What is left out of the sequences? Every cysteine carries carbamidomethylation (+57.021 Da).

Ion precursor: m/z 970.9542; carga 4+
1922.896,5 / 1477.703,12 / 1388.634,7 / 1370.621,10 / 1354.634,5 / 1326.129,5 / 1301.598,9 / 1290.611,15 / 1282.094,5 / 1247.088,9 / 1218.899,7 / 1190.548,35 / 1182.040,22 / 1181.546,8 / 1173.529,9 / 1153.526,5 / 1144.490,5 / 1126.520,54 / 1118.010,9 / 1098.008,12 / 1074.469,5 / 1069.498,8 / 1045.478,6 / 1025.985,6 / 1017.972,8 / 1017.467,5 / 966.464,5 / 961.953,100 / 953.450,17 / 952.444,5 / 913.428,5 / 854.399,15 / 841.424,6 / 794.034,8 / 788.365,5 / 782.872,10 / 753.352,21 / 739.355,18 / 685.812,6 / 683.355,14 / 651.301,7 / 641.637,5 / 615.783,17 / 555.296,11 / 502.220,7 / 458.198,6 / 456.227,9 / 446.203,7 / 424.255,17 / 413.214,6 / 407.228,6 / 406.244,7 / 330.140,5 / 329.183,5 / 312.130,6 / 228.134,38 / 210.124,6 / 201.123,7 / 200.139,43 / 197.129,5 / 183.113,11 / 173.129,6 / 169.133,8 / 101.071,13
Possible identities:
- QVPVMQGTGM[Oxidation]QGASIQGGSQPGGFSPGQNQVTPQDHEK | very strong
PTMs: oxidation on M10
Calculated monoisotopic mass: 3879.7904 Da
Precursor error: -0.7 ppm
Matched intensity: 87%
Neutral mass: 3879.788 Da
Annotation: a(1) (101.07) | VP-CO internal (169.13) | SI-CO internal (173.13) | SI-H2O internal (183.11) | VP internal (197.13) | a(2) (200.14) | SI internal (201.12) | b(2)-H2O (210.12) | b(2) (228.13) | SIQ internal (329.18) | QGGS internal (330.14) | b(4)-H2O (406.24) | b(4)-NH3 (407.23) | y(3) (413.21) | b(4) (424.26) | PGGFS internal (446.20) | PVMQ internal (456.23) | b(5) (555.30) | y(18)³⁺ (641.64) | b(6) (683.36) | y(13)²⁺ (739.36) | y(6) (753.35) | y(14)²⁺ (782.87) | y(23)³⁺ (794.03) | b(8) (841.42) | y(7) (854.40) | y(17)²⁺ (913.43) | y(18)²⁺ (961.95) | y(19)-NH3²⁺ (1017.47) | y(19)-NH3²⁺ isotope (1017.97) | y(19)²⁺ (1025.99) | b(10) (1045.48) | y(20)²⁺ (1069.50) | y(21)²⁺ (1098.01) | y(22)-NH3²⁺ (1118.01) | y(22)²⁺ (1126.52) | b(11) (1173.53) | y(23)-H2O²⁺ (1181.55) | y(23)-NH3²⁺ (1182.04) | y(23)²⁺ (1190.55) | y(24)²⁺ (1247.09) | y(25)-NH3²⁺ (1282.09) | y(25)²⁺ (1290.61) | b(13) (1301.60) | y(26)²⁺ (1326.13) | y(27)²⁺ (1354.63) | b(14)-H2O (1370.62) | b(14) (1388.63) | y(13) (1477.70) | y(18) (1922.90)

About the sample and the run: The sample was sourced from Homo sapiens. Experimental condition: material: cells; strain: 143B.TK- and its rho0 derivative (mixed); method: SILAC labelling, Q Exactive; silac mix: rho0 cells versus parental 143B.TK- cells. The proteins had been digested by trypsin. Frag. method: HCD.